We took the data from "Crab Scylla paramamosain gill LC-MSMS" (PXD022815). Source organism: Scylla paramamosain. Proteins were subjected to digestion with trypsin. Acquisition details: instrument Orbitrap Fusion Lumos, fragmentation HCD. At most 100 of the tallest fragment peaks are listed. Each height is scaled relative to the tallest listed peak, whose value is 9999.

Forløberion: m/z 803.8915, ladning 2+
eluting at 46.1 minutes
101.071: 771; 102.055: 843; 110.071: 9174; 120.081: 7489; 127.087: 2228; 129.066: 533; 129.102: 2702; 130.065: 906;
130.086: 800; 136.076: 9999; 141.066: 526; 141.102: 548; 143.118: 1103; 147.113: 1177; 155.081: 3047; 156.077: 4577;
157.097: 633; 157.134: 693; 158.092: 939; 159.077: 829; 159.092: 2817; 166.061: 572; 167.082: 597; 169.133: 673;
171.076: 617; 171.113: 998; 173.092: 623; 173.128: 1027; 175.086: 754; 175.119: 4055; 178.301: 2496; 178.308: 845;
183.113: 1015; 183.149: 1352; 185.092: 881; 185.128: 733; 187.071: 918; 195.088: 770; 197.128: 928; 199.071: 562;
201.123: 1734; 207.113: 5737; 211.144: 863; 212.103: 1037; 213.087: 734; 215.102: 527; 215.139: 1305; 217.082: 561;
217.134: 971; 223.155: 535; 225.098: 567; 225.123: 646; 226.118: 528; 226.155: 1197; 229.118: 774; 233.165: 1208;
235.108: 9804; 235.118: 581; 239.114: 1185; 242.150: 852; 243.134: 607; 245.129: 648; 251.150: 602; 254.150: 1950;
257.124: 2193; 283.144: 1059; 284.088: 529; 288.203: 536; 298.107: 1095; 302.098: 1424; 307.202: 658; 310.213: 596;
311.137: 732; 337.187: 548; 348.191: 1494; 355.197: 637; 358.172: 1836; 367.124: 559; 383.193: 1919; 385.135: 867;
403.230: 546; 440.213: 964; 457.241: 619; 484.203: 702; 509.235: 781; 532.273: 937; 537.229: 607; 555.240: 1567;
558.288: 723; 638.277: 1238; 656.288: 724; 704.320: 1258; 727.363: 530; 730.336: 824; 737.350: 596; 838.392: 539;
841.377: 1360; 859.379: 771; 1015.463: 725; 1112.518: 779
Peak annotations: 102.055 -> immonium E | 110.071 -> immonium H | 120.081 -> immonium F | 127.087 -> internal-PG-28 | 129.102 -> internal-GV-28 | 136.076 -> immonium Y | 155.081 -> internal-PG | 156.077 -> y1 | 157.097 -> internal-GV | 157.134 -> internal-AI-28 | 159.077 -> internal-EG-28 | 173.128 -> internal-TV-28 | 183.113 -> internal-TV-18 | 185.128 -> internal-AI | 187.071 -> internal-EG | 199.071 -> internal-DT-18 | 201.123 -> internal-TV | 207.113 -> a2 | 217.082 -> internal-DT | 217.134 -> internal-FP-28 | 229.118 -> internal-VE | 235.108 -> b2 | 239.114 -> y2-18 | 245.129 -> internal-FP | 254.150 -> internal-PGV | 257.124 -> y2 | 284.088 -> internal-EGD-18 | 302.098 -> internal-EGD | 348.191 -> b3 | 358.172 -> y3 | 383.193 -> internal-PGVE | 440.213 -> internal-PGVEG | 457.241 -> y4 | 555.240 -> internal-PGVEGD | 558.288 -> y5 | 730.336 -> y7 | 859.379 -> y8 | 1015.463 -> y10 | 1112.518 -> y11
ID: YAIFPGVEGDTVTTH
Reliability: 99%
Elemental formula: C73H107N17O24; Matched intensity: 61%; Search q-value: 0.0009; Species: Scylla paramamosain; Termini: one end was not made by the enzyme